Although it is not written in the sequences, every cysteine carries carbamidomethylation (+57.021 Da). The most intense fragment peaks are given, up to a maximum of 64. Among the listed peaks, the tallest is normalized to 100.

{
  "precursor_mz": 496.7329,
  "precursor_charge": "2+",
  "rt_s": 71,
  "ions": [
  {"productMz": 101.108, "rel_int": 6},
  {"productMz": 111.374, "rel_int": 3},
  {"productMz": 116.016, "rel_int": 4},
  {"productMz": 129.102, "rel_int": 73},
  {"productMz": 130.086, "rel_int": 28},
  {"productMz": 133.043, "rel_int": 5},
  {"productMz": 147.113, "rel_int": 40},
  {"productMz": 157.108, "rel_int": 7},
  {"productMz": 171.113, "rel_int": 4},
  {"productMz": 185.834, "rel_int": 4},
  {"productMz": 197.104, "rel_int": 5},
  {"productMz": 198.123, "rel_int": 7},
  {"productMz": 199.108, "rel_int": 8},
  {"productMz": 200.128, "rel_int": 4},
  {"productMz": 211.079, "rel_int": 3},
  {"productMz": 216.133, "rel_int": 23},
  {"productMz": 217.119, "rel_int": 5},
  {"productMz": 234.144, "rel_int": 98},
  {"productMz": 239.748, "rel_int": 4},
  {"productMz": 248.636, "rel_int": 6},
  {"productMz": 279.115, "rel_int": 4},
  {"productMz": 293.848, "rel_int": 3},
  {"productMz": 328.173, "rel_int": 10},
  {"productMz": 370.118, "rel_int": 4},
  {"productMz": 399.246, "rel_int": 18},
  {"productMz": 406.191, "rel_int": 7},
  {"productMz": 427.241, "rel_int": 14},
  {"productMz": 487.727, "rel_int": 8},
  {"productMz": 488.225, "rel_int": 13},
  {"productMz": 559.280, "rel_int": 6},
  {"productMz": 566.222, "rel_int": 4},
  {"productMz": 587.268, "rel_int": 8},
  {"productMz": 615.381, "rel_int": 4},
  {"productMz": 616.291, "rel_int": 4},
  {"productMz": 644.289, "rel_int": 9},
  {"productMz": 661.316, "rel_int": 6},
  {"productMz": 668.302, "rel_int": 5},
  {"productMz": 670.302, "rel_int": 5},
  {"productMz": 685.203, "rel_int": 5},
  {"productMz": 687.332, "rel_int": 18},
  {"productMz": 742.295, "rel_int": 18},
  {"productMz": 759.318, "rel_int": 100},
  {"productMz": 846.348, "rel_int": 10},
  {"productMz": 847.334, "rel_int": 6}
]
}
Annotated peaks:
ion	m/z
y(1) +K	147.113
y(2) +S	234.144
y(4) +GD	406.191
y(5) +C	566.222
b(3) +RGN	328.173
b(4) +V	427.241
b(5) +C	587.268
b(6) +G	644.289
b(7) +D	759.318
b(8) +S	846.348
y(1)-H2O	129.102
y(1)-NH3	130.086
y(2)-H2O	216.133
y(2)-NH3	217.119
b(2)-NH3	197.104
b(7)-NH3	742.295
a(4)	399.246
a(5)	559.280
parent-H2O++	487.727
parent-NH3++	488.225
immonium K	101.108
immonium C(cam)	133.043
Suggested sequence: RGNVCGDSK
How sure: very strong, 99%
Mods: only the fixed ones | Calculated mass: 991.4505 Da | Matched intensity: 82% | Precursor neutral mass: 991.451 Da

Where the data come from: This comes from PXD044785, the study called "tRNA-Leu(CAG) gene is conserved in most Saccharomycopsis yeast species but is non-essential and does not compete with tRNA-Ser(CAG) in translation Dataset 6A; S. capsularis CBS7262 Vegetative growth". The specimen is from Saccharomycopsis capsularis. Cells scraped from YPD agar; Preomics iST lysis, LysC/trypsin digestion, optional iST column fractionation; C18 nanoLC (60 min for fractions, 180 min for whole lysate) on Q Exactive, DDA top-12 HCD. Sample details: strain: CBS7262; material: cells; time: vegetative growth, 3 days; medium: YPD agar. Cleavage enzyme: trypsin. Data were collected with HCD fragmentation on Q Exactive.